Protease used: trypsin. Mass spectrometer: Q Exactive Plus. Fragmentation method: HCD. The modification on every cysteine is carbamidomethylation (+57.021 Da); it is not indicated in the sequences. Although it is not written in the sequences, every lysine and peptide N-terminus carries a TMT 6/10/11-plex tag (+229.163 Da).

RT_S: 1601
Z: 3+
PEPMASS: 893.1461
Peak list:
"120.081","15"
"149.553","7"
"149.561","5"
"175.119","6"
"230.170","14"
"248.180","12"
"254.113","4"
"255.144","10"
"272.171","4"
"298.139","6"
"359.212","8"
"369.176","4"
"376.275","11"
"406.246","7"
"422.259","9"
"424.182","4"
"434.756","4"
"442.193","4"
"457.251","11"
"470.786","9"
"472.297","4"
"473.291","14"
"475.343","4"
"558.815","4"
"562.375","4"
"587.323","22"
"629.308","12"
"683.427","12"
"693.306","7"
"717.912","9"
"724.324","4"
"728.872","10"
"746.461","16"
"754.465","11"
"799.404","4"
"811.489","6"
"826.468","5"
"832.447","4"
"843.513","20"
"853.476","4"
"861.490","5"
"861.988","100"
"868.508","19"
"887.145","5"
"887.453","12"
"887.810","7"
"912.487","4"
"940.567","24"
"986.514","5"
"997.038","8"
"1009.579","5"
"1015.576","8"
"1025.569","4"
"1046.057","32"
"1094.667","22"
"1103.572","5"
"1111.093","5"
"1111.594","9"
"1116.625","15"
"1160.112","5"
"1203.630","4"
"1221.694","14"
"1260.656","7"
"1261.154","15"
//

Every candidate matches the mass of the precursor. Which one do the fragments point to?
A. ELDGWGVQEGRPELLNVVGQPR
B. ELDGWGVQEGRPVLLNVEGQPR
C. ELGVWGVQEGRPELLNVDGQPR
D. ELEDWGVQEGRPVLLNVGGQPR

B, namely ELDGWGVQEGRPVLLNVEGQPR. Matched b and y ions per candidate: 16 for A, 20 for B, 9 for C and 9 for D.

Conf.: confident
Peak annotations: {"175.119": "y1 +R", "272.171": "y2 +P", "457.251": "y4 +GQ", "799.404": "y7 +NVE", "912.487": "y8 +L", "1025.569": "y9 +L", "1221.694": "y11 +PV", "717.912": "y13²⁺ +GR", "1046.057": "y19²⁺", "1103.572": "y20²⁺ +D", "1160.112": "y21²⁺ +L", "359.212": "b1 +E", "472.297": "b2 +L", "587.323": "b3 +D", "887.453": "b6 +GWG", "986.514": "b7 +V", "728.872": "b11²⁺", "997.038": "b16²⁺", "1111.093": "b18²⁺ +VE", "1203.630": "b20²⁺ +GQ", "255.144": "y2-NH3", "887.145": "precursor-H2O³⁺", "230.170": "intact tag", "1111.594": "b18²⁺+i"}